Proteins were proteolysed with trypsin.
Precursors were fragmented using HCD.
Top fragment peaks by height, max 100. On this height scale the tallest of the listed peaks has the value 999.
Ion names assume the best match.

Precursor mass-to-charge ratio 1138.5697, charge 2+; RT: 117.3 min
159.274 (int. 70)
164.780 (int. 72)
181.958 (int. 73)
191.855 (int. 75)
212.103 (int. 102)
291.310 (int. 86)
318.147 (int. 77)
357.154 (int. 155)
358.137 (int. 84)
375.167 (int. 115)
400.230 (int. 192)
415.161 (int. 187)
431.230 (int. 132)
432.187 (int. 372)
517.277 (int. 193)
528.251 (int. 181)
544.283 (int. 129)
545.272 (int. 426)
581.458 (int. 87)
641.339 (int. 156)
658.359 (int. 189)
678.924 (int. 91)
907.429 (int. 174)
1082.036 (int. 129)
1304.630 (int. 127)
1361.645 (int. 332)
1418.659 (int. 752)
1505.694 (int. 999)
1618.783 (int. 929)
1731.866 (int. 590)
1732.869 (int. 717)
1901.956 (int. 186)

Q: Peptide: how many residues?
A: Residue count: 22.

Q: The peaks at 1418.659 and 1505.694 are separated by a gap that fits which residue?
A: With a residue mass of 87.032, serine (S) matches the gap of 87.035.

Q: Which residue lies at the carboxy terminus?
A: Arginine [R].

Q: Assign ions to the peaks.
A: y3 at 400.230; y5 at 544.283; y8 at 907.429; y12 at 1304.630; y13 at 1361.645; y14 at 1418.659; y15 at 1505.694; y16 at 1618.783; y17 at 1731.866; y19 at 1901.956; b2 at 212.103; b3 at 375.167; b4 at 432.187; b5 at 545.272; b6 at 658.359; b17 at 1732.869; b3-H2O at 357.154; b3-NH3 at 358.137; b4-NH3 at 415.161; b5-NH3 at 528.251; b6-NH3 at 641.339; a5 at 517.277; internal PYG at 318.147; internal PYGI at 431.230

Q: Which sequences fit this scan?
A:
- NPYGIILSGGPNSVYEAGSPQR, probability 0.99

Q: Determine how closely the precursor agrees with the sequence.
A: The calculated m/z is 1138.5689, so the error is +0.7 ppm.